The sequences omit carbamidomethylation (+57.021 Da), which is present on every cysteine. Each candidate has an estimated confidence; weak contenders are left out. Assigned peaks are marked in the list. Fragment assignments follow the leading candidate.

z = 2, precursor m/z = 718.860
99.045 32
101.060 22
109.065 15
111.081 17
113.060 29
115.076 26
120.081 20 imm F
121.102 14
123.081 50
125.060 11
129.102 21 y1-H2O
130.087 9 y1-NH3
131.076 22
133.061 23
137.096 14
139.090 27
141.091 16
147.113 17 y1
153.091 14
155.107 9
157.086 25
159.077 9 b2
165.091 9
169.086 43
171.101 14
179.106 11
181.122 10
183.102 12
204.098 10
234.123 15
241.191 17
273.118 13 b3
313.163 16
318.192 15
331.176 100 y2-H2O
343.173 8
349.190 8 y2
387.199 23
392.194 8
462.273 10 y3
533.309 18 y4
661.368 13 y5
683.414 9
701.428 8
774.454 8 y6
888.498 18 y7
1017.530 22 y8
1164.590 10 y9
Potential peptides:
  ASNFENLQALW(+15.99)K (0.90)
Modified residues: oxidation on W11
Theoretical neutral mass: 1435.7096 Da
Explained intensity: 33%
Backbone bonds with an ion: 10 of 11
Precursor neutral mass: 1435.705 Da

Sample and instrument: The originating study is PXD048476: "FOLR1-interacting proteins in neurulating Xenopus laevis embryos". organism=Xenopus laevis. Proteins were cut into peptides with trypsin. Instrument for these spectra: Q Exactive.